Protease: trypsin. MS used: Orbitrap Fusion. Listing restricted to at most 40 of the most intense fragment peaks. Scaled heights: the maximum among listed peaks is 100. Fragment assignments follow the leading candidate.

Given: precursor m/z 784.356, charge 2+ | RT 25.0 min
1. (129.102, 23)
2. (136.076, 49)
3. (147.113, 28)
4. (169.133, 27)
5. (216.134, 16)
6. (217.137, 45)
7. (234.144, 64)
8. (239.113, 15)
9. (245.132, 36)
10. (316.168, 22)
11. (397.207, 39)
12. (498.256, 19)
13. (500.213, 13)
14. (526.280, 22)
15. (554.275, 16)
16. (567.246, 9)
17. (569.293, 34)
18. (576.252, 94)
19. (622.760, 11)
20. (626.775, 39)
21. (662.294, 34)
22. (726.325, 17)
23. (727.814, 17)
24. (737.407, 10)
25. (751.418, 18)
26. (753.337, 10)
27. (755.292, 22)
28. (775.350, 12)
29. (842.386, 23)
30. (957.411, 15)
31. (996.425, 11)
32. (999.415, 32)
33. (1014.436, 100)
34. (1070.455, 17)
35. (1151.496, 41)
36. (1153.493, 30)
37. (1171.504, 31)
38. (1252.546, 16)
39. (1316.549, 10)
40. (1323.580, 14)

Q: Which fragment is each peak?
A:
129.10	y_1-18
136.08	immonium Y
147.11	y_1
216.13	y_2-18
217.14	a_2
234.14	y_2
239.11	int TH
245.13	b_2
316.17	b_3
397.21	y_3
498.26	y_4
500.21	b_10^2
526.28	a_5
554.28	b_5
567.25	y_11-18^2
569.29	y_5
576.25	y_11^2
626.78	y_12^2
662.29	y_13^2
726.33	b_7
727.81	y_14^2
775.35	p-18^2
842.39	y_8
957.41	y_9
996.43	y_10-18
999.42	b_10
1014.44	y_10
1070.46	b_11
1151.50	y_11
1153.49	b_12-18
1171.50	b_12
1252.55	y_12
1316.55	b_13-18
1323.58	y_13

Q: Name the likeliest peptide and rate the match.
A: LMATHGDSADATYSK
Confidence: 99%

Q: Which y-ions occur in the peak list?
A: y1, y2, y3, y4, y5, y8, y9, y10, y11, y12, y13 and y14.